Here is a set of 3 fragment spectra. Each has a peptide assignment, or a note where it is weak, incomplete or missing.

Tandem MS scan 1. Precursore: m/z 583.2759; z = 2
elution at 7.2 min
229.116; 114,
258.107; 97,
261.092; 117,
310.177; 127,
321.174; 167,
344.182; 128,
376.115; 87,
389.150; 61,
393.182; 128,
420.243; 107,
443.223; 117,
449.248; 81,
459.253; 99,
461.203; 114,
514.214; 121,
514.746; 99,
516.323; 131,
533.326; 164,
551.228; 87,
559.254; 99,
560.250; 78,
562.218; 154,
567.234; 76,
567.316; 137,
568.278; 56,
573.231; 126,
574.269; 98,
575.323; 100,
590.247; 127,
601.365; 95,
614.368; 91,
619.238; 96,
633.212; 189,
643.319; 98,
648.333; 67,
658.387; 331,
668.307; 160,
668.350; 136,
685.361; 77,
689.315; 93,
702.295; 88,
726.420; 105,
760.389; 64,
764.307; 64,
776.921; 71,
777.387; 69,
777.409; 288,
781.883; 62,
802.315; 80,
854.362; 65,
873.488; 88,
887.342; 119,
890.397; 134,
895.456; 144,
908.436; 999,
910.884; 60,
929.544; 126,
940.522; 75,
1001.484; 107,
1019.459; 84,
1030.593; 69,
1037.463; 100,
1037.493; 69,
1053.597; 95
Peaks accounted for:
321.174	y3
420.243	y4
533.326	y5
777.409	y7
908.436	y8
1037.493	y9
258.107	b2
389.150	b3
633.212	b5
1019.459	y9-H2O
574.269	p-H2O++
376.115	int(MED)
Likeliest peptide: [+57.0215]-AEMEDLVSSK (confidence 90%)

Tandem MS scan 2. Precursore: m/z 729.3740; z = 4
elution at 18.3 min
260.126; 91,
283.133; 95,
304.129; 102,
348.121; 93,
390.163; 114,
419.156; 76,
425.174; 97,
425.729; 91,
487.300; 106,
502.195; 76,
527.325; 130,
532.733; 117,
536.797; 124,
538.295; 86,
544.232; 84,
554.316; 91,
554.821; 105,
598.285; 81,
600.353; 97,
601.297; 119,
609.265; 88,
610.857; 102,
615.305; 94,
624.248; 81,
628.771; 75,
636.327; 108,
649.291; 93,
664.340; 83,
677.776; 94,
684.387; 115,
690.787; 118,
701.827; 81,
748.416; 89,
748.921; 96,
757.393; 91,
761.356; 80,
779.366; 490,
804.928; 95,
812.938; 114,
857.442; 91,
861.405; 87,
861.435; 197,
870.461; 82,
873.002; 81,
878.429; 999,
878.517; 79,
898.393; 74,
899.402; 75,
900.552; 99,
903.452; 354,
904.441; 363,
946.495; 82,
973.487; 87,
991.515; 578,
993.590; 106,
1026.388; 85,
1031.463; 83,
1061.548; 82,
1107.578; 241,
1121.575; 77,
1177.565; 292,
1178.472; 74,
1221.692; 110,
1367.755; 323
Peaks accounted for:
664.340	b6
779.366	b7
878.429	b8
991.515	b9
1177.565	b11
761.356	b7-H2O
861.405	b8-NH3
973.487	b9-H2O
701.827	b13-H2O++
Likeliest peptide: LGEHNIN[+0.9840]VLEGNEQFIDAANIIKHPK (confidence 35%)

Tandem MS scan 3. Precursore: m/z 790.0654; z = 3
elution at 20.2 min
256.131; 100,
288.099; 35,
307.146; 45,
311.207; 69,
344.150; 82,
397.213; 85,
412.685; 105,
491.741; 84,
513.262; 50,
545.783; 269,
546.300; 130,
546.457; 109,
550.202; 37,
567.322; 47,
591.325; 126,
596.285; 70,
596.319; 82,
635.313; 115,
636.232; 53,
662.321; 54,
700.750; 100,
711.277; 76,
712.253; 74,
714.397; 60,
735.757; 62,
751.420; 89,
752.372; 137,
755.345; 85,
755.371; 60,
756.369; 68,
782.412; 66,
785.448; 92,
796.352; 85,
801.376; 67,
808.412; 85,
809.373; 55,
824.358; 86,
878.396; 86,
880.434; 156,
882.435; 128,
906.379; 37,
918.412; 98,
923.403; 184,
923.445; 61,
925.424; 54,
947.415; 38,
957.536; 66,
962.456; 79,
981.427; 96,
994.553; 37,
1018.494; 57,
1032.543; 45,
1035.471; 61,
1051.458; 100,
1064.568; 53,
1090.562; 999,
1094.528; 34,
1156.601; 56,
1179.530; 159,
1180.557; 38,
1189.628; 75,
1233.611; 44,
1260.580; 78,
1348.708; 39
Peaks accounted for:
307.146	y2
596.285	y5
752.372	y7
880.434	y9
1090.562	y11
545.783	y11++
1189.628	y12
711.277	b7
824.358	b8
1179.530	b12
636.232	b6-H2O
1260.580	b13-H2O
Likeliest peptide: NFYGGN[+0.9840]GIVGAQVPLGAGVAFAC[+57.0215]K (confidence 70%); or N[+0.9840]FYGGNGIVGAQVPLGAGVAFAC[+57.0215]K (confidence 20%)

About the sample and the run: The sample was taken from Mus musculus. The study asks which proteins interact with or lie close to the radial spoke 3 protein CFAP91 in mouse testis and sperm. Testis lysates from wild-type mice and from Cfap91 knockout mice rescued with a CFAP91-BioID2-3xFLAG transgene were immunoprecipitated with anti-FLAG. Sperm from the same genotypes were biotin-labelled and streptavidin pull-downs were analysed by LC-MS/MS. enzyme=trypsin.